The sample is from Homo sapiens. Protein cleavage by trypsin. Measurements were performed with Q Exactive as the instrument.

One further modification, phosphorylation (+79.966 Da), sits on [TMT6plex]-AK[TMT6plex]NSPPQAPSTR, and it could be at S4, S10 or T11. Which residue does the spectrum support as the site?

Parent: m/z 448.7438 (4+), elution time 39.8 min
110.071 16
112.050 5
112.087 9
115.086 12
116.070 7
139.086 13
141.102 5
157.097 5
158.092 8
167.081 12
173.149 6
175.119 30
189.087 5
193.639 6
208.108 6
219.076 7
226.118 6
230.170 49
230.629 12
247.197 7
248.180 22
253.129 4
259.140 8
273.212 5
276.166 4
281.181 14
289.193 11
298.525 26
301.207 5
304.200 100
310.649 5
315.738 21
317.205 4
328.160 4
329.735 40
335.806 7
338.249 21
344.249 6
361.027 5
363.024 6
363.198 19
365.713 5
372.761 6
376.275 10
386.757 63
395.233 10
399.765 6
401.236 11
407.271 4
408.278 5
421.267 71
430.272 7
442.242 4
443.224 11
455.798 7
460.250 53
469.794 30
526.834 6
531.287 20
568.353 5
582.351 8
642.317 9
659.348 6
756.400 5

The evidence from y3 at 363.198, y4 at 460.250 and y5 at 531.287 fits S4 and not S10. The observation of y3 at 363.198, y4 at 460.250 and y5 at 531.287 is consistent with S4 and inconsistent with T11. It sits on S4: [TMT6plex]-AK[TMT6plex]NS[Phospho]PPQAPSTR.

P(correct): 99%
Fragment assignments: [(112.087, "R-NH3 immonium"), (158.092, "y1-NH3"), (175.119, "y1"), (189.087, "internal ST"), (226.118, "internal PQ"), (230.170, "intact tag"), (230.629, "y4(2+)"), (259.140, "y2-NH3"), (273.212, "a1"), (276.166, "y2"), (301.207, "b1"), (329.735, "b2(2+)"), (363.198, "y3"), (386.757, "b3(2+)"), (421.267, "b4-H3PO4(2+)"), (442.242, "y4-H2O"), (443.224, "y4-NH3"), (460.250, "y4"), (469.794, "b5-H3PO4(2+)"), (531.287, "y5"), (582.351, "b7-H3PO4(2+)"), (642.317, "y6-NH3"), (659.348, "y6"), (756.400, "y7")]